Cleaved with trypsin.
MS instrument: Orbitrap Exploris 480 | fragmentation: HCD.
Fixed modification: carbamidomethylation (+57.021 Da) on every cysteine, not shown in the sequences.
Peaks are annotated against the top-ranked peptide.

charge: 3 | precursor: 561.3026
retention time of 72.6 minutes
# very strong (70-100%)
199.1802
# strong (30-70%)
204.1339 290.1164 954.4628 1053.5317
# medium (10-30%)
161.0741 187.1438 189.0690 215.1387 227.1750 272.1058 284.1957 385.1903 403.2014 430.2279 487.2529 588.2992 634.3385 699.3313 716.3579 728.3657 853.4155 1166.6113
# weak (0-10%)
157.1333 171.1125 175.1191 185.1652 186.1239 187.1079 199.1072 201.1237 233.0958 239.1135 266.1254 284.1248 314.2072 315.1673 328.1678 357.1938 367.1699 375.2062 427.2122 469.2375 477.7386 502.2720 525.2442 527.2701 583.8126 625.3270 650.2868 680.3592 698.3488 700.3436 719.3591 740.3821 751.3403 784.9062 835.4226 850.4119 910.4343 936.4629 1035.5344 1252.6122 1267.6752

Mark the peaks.
204.1339 = y2, 430.2279 = y4, 487.2529 = y5, 588.2992 = y6, 716.3579 = y7, 853.4155 = y8, 427.2122 = y8^2+, 954.4628 = y9, 477.7386 = y9^2+, 1053.5317 = y10, 527.2701 = y10^2+, 1166.6113 = y11, 583.8126 = y11^2+, 1267.6752 = y12, 634.3385 = y12^2+, 728.3657 = y14^2+, 784.9062 = y15^2+, 227.1750 = b2, 284.1957 = b3, 186.1239 = y2-H2O, 187.1079 = y2-NH3, 315.1673 = y3-H2O, 469.2375 = y5-H2O, 698.3488 = y7-H2O, 699.3313 = y7-NH3, 936.4629 = y9-H2O, 625.3270 = y12-H2O^2+, 719.3591 = y14-H2O^2+, 199.1802 = a2, 161.0741 = internal-GM-CO, 171.1125 = internal-LG, 187.1438 = internal-TL-CO, 189.0690 = internal-GM, 201.1237 = internal-VT, 215.1387 = internal-TL, 233.0958 = internal-MT, 239.1135 = internal-TH, 266.1254 = internal-HQ, 272.1058 = internal-GMT-H2O, 284.1248 = internal-GPE, 290.1164 = internal-GMT, 314.2072 = internal-TLV, 367.1699 = internal-THQ, 403.2014 = internal-LGMT

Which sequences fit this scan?
ILGMTLVTHQTGPEGK (firm)

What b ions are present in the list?
b2 and b3.

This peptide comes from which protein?
Succinate--CoA ligase [ADP-forming] subunit beta (sucC, Q1LR71), residues 76 to 91.